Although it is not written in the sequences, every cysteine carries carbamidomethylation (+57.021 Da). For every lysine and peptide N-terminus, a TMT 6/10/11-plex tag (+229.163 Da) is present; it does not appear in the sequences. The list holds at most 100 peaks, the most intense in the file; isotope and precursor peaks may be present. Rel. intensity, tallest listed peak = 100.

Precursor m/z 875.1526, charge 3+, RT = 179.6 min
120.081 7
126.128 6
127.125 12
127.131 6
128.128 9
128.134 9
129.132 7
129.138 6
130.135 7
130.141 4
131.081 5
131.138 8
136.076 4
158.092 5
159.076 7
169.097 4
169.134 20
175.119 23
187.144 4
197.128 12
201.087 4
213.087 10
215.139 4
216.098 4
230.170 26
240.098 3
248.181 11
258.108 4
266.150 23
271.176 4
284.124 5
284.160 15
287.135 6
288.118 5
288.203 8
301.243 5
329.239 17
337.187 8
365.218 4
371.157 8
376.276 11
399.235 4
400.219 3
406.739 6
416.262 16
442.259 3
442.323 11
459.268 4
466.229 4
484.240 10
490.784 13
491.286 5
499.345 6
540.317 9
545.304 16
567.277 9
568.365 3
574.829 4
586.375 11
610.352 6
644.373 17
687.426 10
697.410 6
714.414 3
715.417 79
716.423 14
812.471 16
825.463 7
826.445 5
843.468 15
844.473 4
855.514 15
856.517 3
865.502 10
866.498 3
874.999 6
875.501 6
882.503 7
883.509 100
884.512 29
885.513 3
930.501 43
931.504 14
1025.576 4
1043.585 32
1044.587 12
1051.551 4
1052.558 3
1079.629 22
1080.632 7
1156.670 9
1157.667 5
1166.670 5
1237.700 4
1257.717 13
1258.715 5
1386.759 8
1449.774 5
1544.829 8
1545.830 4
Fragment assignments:
y1 +R 175.119
y2 +L 288.203
y3 +Q 416.262
y4 +E 545.304
y5 +V 644.373
y7 +QA 843.468
y8 +S 930.501
y9 +L 1043.585
y10 +L 1156.670
y11 +T 1257.717
y12 +E 1386.759
y14 +SA 1544.829
b1 +V 329.239
b2 +L 442.323
b3 +G 499.345
b4 +S 586.375
b5 +E 715.417
b6 +P 812.471
b7 +A 883.509
b9 +PV 1079.629
b10 +S 1166.670
b11 +A 1237.700
y1-17 158.092
y2-17 271.176
y3-17 399.235
y7-18 825.463
y7-17 826.445
y9-18 1025.576
b4-18 568.365
b5-18 697.410
b7-18 865.502
b13-18 1449.774
a1 301.243
a5 687.426
a7 855.514
SA-28 internal 131.081
SA internal 159.076
PA internal 169.097
PV-28 internal 169.134
TL-28 internal 187.144
PV internal 197.128
AE internal 201.087
TL internal 215.139
SQ internal 216.098
EQ-18 internal 240.098
EQ internal 258.108
PAP internal 266.150
PVS internal 284.160
SQA internal 287.135
SAE internal 288.118
PAPV internal 365.218
GSEP internal 371.157
LSQA internal 400.219
PVSAE internal 484.240
intact tag 230.170
reporter 126.128
reporter 127.125
reporter 127.131
reporter 128.128
reporter 128.134
reporter 129.132
reporter 129.138
reporter 130.135
reporter 130.141
reporter 131.138
b5 M+1 716.423
y7 M+1 844.473
a7 M+1 856.517
b7-18 M+1 866.498
b7 M+1 884.512
b7 M+2 885.513
y8 M+1 931.504
y9 M+1 1044.587
b9 M+1 1080.632
y10 M+1 1157.667
y11 M+1 1258.715
y14 M+1 1545.830
Rank 1: VLGSEPAPVSAETLLSQAVEQLR
Match probability: 0.90
Alternatives: VLGSEPAPVSAETLLSAQVEQLR, probability 0.10
These differ by one swap of neighbours.
PTMs: only the fixed ones
Formula: C112[13C]4H196N29[15N]O38
Precursor mass error: -2.7 ppm
Intensity explained: 86%
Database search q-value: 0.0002
Measured neutral mass: 2622.436 Da
Residues whose order the peaks leave open: P8-V9, Q17-A18

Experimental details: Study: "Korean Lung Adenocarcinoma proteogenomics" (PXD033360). The sample was taken from Homo sapiens. Experimental condition: material: lung tissue; clinical group: never-smoker lung adenocarcinoma without EGFR or ALK alteration; extract: tryptic peptides, high-pH reversed-phase fraction, global proteome; fraction: 1. Digestion enzyme: trypsin. The mass spectrometer used was Q Exactive, with HCD as the fragmentation method.